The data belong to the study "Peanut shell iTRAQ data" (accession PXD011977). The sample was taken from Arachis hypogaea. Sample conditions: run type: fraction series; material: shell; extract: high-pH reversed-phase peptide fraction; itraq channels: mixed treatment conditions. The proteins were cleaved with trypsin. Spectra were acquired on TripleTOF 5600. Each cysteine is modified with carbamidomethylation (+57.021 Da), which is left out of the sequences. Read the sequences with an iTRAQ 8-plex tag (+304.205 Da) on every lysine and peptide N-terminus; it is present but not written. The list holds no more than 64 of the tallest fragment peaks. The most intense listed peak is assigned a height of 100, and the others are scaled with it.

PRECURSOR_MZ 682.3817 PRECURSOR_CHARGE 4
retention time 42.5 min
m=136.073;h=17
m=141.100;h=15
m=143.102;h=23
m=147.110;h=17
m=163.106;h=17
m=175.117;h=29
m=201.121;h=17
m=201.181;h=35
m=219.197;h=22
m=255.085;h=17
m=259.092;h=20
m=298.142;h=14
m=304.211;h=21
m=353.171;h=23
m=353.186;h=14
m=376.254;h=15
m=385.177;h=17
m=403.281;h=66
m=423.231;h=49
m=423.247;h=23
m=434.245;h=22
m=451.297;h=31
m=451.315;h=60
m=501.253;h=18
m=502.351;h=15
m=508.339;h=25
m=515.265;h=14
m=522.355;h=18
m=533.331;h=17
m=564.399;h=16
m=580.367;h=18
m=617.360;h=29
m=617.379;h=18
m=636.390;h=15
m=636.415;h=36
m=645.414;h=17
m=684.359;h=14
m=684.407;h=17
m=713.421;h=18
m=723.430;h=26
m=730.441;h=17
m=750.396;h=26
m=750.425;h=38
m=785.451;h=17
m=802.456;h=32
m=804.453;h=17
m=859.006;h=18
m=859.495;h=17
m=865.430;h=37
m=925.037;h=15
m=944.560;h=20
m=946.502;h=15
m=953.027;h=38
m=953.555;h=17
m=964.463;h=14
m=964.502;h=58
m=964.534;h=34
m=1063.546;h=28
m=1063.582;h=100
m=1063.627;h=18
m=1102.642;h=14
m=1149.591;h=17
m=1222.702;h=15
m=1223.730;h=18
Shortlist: {"EVTGAFRPGVLTALMGVSGAGK": "90%"}
Modified residues: only the fixed ones; Molecular formula: C107[13C]14H204N32[15N]2O34S; Calculated mass: 2725.5410 Da; Error: -15.9 ppm; Share of listed intensity explained: 15%; Bonds covered: 8 of 21; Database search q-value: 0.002; Precursor neutral mass: 2725.498 Da; Stretches of unproven order: E1-V2, T3-A13, M15-G16, G19-A20
Annotation:
451.315 → y1 +K
508.339 → y2 +G
636.390 → y4 +GA
723.430 → y5 +S
533.331 → b2 +EV
802.456 → b13++
859.006 → b14++ +L
953.027 → b16++ +MG